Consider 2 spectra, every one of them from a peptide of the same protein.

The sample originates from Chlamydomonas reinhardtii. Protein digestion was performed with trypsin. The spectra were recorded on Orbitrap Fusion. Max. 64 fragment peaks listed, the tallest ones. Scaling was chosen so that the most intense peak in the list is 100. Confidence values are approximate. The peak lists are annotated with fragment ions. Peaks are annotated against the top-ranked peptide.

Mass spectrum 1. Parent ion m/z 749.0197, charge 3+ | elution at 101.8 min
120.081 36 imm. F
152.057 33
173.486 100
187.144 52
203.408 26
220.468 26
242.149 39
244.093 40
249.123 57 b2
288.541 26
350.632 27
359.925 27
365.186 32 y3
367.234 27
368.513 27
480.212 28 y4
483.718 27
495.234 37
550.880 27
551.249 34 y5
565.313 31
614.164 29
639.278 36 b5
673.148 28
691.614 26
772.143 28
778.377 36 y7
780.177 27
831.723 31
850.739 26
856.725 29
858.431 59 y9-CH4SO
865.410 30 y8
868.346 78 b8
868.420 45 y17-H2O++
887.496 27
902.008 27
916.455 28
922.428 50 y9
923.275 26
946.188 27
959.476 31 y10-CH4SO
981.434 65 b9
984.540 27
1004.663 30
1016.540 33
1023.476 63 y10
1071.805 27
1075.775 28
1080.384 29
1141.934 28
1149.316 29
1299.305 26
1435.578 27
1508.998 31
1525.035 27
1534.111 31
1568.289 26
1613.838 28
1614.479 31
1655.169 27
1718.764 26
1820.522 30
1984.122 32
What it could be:
1. FTDQFGGDIIQTGSNLADM(ox)AK - 0.99

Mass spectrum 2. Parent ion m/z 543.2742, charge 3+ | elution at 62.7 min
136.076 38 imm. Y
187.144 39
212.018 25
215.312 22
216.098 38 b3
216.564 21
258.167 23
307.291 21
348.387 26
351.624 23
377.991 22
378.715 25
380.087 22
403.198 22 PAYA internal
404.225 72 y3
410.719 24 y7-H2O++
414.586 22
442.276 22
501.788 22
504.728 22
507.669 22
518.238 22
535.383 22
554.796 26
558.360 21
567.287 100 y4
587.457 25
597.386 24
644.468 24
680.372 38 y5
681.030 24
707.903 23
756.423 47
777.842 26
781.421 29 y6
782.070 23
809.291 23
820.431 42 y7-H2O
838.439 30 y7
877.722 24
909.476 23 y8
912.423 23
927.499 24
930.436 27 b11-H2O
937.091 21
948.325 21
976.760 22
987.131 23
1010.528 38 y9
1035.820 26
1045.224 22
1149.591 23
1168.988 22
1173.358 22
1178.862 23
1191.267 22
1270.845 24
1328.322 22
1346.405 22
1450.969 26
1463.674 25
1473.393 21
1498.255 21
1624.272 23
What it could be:
1. GASPAYATAGTLYTQR - 0.99

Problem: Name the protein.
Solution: WSC domain-containing protein (CHLRE_10g421150v5, A0A2K3D969).